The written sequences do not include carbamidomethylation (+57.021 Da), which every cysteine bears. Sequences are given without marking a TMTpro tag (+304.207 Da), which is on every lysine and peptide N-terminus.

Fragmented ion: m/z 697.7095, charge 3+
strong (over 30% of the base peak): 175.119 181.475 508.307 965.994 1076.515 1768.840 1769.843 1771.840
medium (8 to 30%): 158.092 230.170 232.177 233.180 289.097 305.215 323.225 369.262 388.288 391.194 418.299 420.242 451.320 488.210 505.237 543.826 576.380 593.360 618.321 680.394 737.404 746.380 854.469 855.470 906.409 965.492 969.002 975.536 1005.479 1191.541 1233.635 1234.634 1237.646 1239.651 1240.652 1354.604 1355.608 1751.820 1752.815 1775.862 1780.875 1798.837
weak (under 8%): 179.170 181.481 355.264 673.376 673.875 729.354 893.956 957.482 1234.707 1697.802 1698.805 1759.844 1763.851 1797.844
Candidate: KYDAVCQINSER 99%
Formula: C77[13C]14H149N21[15N]4O28S; Calculated monoisotopic mass: 2090.1076 Da; Matched intensity: 41%; Cleavages seen: 10 of 11; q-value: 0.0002; Observed mass: 2090.107 Da; Order not fixed by the main ion series: S10-E11
Identified fragments: 158.092 y1-NH3 | 175.119 y1 | 305.215 tag ion | 369.262 b1 2+ | 391.194 y3 | 488.210 y4-NH3 | 505.237 y4 | 508.307 b3 2+ | 543.826 b4 2+ | 593.360 b5 2+ | 618.321 y5 | 673.376 b6 2+ | 673.875 b6 2+ 13C | 729.354 y6-NH3 | 737.404 b7 2+ | 746.380 y6 | 906.409 y7 | 1005.479 y8 | 1076.515 y9 | 1191.541 y10 | 1354.604 y11 | 1355.608 y11 13C

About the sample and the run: The study covers Homo sapiens and Mus musculus. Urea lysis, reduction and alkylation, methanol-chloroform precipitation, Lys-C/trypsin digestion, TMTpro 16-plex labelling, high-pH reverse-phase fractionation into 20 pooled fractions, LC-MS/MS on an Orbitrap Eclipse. Experimental condition: run type: fraction series; material: hippocampus; tmt channels: wild type and Crbn knockout mice (4 each); fraction: 10. Peptides were produced with trypsin as the protease. Fragment spectra were generated by HCD and measured on Orbitrap Eclipse.